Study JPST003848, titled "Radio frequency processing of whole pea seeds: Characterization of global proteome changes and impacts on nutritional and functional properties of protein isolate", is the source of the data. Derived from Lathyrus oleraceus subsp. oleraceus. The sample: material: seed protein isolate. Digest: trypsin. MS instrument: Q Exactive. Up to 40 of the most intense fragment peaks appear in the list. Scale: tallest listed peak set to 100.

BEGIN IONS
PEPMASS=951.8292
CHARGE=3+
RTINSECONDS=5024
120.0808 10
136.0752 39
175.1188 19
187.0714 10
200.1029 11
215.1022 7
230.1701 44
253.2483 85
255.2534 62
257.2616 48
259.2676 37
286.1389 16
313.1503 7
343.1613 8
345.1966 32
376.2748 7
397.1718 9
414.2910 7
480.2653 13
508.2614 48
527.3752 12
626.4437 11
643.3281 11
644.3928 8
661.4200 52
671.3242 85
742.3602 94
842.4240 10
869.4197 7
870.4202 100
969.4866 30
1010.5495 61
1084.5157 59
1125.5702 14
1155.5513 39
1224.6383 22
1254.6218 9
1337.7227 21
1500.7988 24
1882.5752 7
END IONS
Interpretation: (+229.16)-DYYAQVDAVVYLVDAYDK(+229.16)ER
ID confidence: confident, 99%
Mass error: +0.7 ppm; Explained intensity: 74%; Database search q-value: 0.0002; Protein match: small monomeric GTPase (KIW84_030634, A0A9D4XNF1); Location: 83-102; Order not fixed by the main ion series: A15-D17, K18-E19
Interpreted peaks: [(870.4202, "b5"), (742.3602, "b4"), (671.3242, "b3"), (1010.5495, "y6"), (1084.5157, "b7"), (661.4200, "y3"), (508.2614, "b2"), (230.1701, "cleaved tag"), (136.0752, "imm Y"), (1155.5513, "b8"), (345.1966, "b1"), (969.4866, "b6"), (1500.7988, "y10"), (1224.6383, "y8"), (1337.7227, "y9"), (175.1188, "y1"), (286.1389, "internal-VDA"), (1125.5702, "y7"), (480.2653, "a2"), (643.3281, "a3"), (200.1029, "internal-AQ"), (187.0714, "internal-DA"), (842.4240, "a5"), (1254.6218, "b9"), (343.1613, "internal-QVD"), (644.3928, "y3-NH3"), (215.1022, "internal-VD")]